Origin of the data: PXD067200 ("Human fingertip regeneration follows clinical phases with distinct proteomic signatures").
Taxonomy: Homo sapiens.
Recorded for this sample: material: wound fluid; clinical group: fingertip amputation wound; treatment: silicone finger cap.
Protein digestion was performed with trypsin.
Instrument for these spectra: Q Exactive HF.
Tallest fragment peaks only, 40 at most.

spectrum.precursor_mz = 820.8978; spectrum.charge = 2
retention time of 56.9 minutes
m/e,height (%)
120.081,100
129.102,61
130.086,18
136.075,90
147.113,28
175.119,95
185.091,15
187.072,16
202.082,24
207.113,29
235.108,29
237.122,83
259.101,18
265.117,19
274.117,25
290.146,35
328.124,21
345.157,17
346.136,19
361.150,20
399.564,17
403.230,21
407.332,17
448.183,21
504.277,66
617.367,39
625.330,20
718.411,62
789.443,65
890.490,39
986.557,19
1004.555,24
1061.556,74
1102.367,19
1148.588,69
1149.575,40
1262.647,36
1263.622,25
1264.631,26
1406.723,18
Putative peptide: FSGSNSGNTATLTIS[Formyl]R, probability 90%
PTMs: formylation on S15
Molecular formula: C67H109N21O27
Mass error: +0.5 ppm
Cleavages seen: 13 of 15
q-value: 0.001
Order not shown by the fragments: F1-S2, G3-S4
Fragment assignments:
  120.081 imm. F
  175.119 y1
  202.082 int(SN)
  207.113 a2
  235.108 b2
  274.117 b3-H2O
  290.146 y2
  346.136 int(SGSN)
  361.150 b4-H2O
  403.230 y3
  504.277 y4
  617.367 y5
  718.411 y6
  789.443 y7
  890.490 y8
  1004.555 y9
  1061.556 y10
  1148.588 y11
  1262.647 y12